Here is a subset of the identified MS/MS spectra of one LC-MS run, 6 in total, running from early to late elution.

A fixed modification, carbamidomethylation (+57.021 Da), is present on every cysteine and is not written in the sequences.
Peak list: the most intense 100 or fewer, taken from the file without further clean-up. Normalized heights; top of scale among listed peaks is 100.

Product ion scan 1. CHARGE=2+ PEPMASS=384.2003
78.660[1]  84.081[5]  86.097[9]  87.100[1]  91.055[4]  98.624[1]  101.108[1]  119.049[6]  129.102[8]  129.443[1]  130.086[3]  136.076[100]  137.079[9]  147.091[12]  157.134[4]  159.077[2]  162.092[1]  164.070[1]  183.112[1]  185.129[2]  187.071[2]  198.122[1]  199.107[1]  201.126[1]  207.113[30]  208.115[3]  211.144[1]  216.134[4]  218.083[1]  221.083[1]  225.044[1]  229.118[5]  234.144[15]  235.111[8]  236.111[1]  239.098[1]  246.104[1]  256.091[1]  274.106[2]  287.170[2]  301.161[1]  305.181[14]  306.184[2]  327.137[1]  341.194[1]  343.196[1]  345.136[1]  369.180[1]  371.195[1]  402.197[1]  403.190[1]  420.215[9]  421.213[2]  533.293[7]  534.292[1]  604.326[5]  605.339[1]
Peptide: YAIDASK
Posterior probability: 99%
Formula: C34H54N8O12 | Error: -0.1 ppm | Bond coverage: 5 of 6 | Residues the ladder does not order: S6-K7
Peak annotations: 84.08 = Imm-K-NH3, 86.10 = Imm-L/I, 87.10 = Imm-L/I M+1, 101.11 = Imm-K, 129.10 = y1-H2O, 130.09 = y1-NH3, 136.08 = Imm-Y, 137.08 = Imm-Y M+1, 157.13 = int AI-CO, 159.08 = int AS, 185.13 = int AI, 187.07 = int DA, 207.11 = a2, 208.12 = a2 M+1, 216.13 = y2-H2O, 229.12 = int ID, 234.14 = y2, 235.11 = b2, 287.17 = y3-H2O, 305.18 = y3, 306.18 = y3 M+1, 371.20 = int AIDA, 402.20 = y4-H2O, 420.22 = y4, 533.29 = y5, 534.29 = y5 M+1, 604.33 = y6

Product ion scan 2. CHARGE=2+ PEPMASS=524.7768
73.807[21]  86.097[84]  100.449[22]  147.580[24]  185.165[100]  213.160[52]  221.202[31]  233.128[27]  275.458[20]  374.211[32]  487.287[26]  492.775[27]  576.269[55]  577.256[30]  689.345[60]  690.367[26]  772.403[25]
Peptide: VLM(ox)LSDQAR
Posterior probability: 99%
Formula: C43H77N13O15S | Error: +0.7 ppm | Bond coverage: 4 of 8 | Residues the ladder does not order: V1-L2, S5-D6, Q7-R9
Peak annotations: 86.10 = Imm-L/I, 185.17 = a2, 213.16 = b2, 374.21 = y3, 492.78 = prec-CH4SO++, 576.27 = y5, 689.35 = y6

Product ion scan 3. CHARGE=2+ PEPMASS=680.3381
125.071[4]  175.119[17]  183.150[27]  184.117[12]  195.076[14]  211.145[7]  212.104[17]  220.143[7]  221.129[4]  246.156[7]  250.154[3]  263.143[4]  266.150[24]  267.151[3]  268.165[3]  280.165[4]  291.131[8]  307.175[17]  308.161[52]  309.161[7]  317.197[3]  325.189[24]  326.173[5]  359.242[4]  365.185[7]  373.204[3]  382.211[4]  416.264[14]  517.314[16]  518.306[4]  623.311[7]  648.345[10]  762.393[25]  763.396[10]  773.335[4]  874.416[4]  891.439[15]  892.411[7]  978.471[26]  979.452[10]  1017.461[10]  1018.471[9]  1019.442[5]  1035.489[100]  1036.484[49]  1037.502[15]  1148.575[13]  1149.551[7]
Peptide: NPIGSENMTGLAR
Posterior probability: 99%
Formula: C55H94N18O20S | Error: +0.3 ppm | Bond coverage: 12 of 12 | Residues the ladder does not order: none
Peak annotations: 175.12 = y1, 183.15 = int PI-CO, 195.08 = b2-NH3, 211.15 = int PI, 212.10 = b2, 246.16 = y2, 268.17 = int PIG, 307.18 = b3-H2O, 308.16 = b3-NH3, 325.19 = b3, 359.24 = y3, 365.19 = b4-NH3, 382.21 = b4, 416.26 = y4, 517.31 = y5, 623.31 = y12++, 648.35 = y6, 762.39 = y7, 763.40 = y7 M+1, 874.42 = y8-NH3, 891.44 = y8, 978.47 = y9, 1035.49 = y10, 1036.48 = y10 M+1, 1148.58 = y11

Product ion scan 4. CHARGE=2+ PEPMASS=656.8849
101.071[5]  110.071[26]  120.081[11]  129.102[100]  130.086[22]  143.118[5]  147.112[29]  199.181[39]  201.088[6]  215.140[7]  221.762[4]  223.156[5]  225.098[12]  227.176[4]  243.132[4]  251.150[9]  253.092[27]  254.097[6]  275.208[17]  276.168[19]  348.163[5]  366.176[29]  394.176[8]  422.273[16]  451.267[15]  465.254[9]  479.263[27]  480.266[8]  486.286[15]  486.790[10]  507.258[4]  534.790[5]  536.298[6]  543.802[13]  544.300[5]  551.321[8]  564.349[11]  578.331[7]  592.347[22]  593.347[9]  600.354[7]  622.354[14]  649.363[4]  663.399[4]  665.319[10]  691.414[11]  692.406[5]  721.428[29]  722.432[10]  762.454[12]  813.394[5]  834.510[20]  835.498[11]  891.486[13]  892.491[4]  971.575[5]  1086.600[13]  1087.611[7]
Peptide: IIDHLVAEFKK
Posterior probability: 99%
Formula: C62H101N15O16 | Error: +0.1 ppm | Bond coverage: 9 of 10 | Residues the ladder does not order: none
Peak annotations: 110.07 = Imm-H, 120.08 = Imm-F, 129.10 = y1-H2O, 130.09 = y1-NH3, 147.11 = y1, 199.18 = a2, 201.09 = int AE, 223.16 = int HL-CO, 225.10 = int DH-CO, 227.18 = b2, 251.15 = int HL, 253.09 = int DH, 254.10 = int DH M+1, 275.21 = y2, 366.18 = int IDH, 422.27 = y3, 451.27 = a4, 479.26 = b4, 480.27 = b4 M+1, 486.29 = y8++, 486.79 = y8++ M+1, 534.79 = y9-H2O++, 543.80 = y9++, 544.30 = y9++ M+1, 551.32 = y4, 564.35 = a5, 592.35 = b5, 593.35 = b5 M+1, 622.35 = y5, 691.41 = b6, 721.43 = y6, 722.43 = y6 M+1, 762.45 = b7, 834.51 = y7, 891.49 = b8, 892.49 = b8 M+1, 971.58 = y8, 1086.60 = y9, 1087.61 = y9 M+1

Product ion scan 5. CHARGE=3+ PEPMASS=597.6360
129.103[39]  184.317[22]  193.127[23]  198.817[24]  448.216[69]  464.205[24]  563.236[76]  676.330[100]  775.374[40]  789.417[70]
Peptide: AEYKDPAVQIIDESGR
Posterior probability: 90%
Formula: C77H123N21O28 | Error: +0.9 ppm | Bond coverage: 5 of 15 | Residues the ladder does not order: A1-A7, V8-Q9, E13-R16
Peak annotations: 448.22 = y4, 563.24 = y5, 676.33 = y6, 775.37 = b7, 789.42 = y7

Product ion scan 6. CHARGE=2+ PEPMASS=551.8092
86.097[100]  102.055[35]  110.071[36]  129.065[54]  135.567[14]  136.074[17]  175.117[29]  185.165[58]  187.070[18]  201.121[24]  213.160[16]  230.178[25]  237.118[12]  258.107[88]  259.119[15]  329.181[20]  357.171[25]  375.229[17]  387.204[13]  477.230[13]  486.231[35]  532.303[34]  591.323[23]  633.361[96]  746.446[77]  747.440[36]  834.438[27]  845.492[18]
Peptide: QEVRKTWR
Posterior probability: 90%
Formula: C48H79N17O13 | Error: -0.4 ppm | Bond coverage: 3 of 7 | Residues the ladder does not order: Q1-E2, R4-W7
Peak annotations: 102.06 = Imm-E, 175.12 = y1, 258.11 = b2, 329.18 = a3, 357.17 = b3, 746.45 = y5

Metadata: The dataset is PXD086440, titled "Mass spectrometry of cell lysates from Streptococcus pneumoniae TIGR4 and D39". Species in the dataset: Streptococcus pneumoniae TIGR4 and Streptococcus pneumoniae D39. Cell lysates of Streptococcus pneumoniae strains TIGR4, a TIGR4 prp deletion mutant and D39 were fractionated by size-exclusion chromatography to identify an unknown protease. Protein bands from SDS-PAGE of the collected fractions were excised and identified by LC-MS/MS. Experimental condition: strain: D39; genotype: wild type; material: cell lysate; extract: size-exclusion fractions 4-5, >10 kDa, SDS-PAGE band. The proteins had been digested by trypsin. Measured on Q Exactive HF.